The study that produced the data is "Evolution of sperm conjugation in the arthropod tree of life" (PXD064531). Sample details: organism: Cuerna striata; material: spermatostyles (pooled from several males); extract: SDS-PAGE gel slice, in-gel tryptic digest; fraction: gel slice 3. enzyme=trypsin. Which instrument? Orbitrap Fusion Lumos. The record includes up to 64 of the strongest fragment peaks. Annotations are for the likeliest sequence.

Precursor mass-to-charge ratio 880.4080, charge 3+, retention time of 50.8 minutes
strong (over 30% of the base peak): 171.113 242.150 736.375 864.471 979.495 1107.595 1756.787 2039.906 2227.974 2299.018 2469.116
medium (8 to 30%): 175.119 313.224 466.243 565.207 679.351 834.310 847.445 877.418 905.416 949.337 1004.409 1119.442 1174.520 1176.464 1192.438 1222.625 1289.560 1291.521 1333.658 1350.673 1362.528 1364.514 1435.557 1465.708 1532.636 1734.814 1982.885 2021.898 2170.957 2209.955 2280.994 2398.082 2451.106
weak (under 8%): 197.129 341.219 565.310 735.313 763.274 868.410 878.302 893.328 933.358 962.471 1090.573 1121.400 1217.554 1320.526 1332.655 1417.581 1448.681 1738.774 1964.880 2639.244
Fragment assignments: 171.113 -> b_2 | 175.119 -> y_1 | 242.150 -> b_3 | 313.224 -> a_4 | 341.219 -> b_4 | 466.243 -> y_3 | 565.310 -> y_4 | 679.351 -> y_5 | 736.375 -> y_6 | 847.445 -> y_7-NH3 | 864.471 -> y_7 | 877.418 -> a_10 | 905.416 -> b_10 | 962.471 -> y_8-NH3 | 979.495 -> y_8 | 1090.573 -> y_9-NH3 | 1107.595 -> y_9 | 1174.520 -> b_13 | 1222.625 -> y_10 | 1289.560 -> b_14 | 1332.655 -> y_11-H2O | 1333.658 -> y_11-NH3 | 1350.673 -> y_11 | 1448.681 -> y_12-NH3 | 1465.708 -> y_12 | 1532.636 -> b_16 | 1734.814 -> y_15 | 1964.880 -> y_17-H2O | 1982.885 -> y_17 | 2021.898 -> y_18-H2O | 2039.906 -> y_18 | 2170.957 -> y_19 | 2209.955 -> y_20-H2O | 2227.974 -> y_20 | 2280.994 -> y_21-H2O | 2299.018 -> y_21 | 2398.082 -> y_22 | 2451.106 -> y_23-H2O | 2469.116 -> y_23
Proposed sequence: AVAVAGMGPEPGDDQDKDKGNVYQR + a sodium ion in place of a proton (+21.982 Da) (site open) (90%)
Neutral mass: 2638.202 Da